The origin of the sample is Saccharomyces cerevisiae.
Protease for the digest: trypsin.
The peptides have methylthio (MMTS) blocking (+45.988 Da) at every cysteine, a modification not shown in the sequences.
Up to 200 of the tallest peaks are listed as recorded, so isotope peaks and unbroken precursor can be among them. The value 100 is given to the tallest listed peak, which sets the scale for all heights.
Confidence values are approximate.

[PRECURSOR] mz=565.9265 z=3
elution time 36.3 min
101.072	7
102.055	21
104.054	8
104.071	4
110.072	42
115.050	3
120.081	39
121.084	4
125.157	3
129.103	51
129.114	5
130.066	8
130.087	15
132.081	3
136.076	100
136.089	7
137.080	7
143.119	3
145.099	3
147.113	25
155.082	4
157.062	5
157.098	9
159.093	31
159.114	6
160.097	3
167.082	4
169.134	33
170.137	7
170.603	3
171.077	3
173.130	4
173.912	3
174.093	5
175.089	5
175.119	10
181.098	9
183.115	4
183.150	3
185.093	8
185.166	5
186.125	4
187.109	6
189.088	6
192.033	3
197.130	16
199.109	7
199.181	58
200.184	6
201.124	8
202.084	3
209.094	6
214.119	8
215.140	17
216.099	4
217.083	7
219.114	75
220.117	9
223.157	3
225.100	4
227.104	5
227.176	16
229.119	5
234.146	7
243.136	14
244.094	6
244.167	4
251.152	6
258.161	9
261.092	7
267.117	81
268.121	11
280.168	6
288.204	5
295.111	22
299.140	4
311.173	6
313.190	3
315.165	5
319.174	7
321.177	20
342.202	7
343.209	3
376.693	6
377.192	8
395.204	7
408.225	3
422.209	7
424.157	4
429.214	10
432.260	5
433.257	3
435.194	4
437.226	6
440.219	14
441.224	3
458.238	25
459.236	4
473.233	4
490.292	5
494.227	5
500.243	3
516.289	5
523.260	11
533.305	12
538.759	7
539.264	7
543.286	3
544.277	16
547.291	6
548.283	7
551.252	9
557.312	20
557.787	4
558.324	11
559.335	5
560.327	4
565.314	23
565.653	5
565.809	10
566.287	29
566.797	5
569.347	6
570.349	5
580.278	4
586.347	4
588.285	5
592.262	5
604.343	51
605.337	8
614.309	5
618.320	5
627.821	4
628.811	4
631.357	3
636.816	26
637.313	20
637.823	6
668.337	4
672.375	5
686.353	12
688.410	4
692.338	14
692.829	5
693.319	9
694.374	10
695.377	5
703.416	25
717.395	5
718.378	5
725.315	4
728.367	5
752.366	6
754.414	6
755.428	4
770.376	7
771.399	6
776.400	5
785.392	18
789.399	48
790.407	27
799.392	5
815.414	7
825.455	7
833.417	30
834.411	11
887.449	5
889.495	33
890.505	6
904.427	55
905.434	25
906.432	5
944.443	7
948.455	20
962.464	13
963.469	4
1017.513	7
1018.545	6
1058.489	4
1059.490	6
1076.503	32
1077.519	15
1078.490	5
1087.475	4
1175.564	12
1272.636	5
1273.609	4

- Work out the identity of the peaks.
  y1 +K 147.113
y2 +S 234.146
y3 +S 321.177
y4 +H 458.238
y5 +V 557.312
y6 +E 686.353
y7 +F 833.417
y8 +E 962.464
y9 +N 1076.503
y9^2 538.759
y10 +V 1175.564
y10^2 588.285
y11 +P 1272.636
y11^2 636.816
b2 +YM 295.111
b3 +E 424.157
y1-H2O 129.103
y1-NH3 130.087
y6-H2O 668.337
y7-H2O 815.414
y8-H2O 944.443
y9-H2O 1058.489
y9-NH3 1059.490
y11-H2O^2 627.821
y12-H2O^2 692.338
y12-NH3^2 692.829
a2 267.117
internal PVN 311.173
internal EPVN 440.219
immonium E 102.055
immonium M 104.054
immonium H 110.072
immonium F 120.081
immonium Y 136.076
immonium F M+1 121.084
immonium Y M+1 137.080
a2 M+1 268.121
internal EPVN M+1 441.224
y9^2 M+1 539.264
y11^2 M+1 637.313
y8 M+1 963.469

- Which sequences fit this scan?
  YMEPVNEFEVHSSK, probability 0.99
Probable second peptide in the scan: IIDPSDLTEK (2+), giving b2 227.176, b3 342.202, y4 490.292, y7 789.399, y8 904.427, y9 1017.513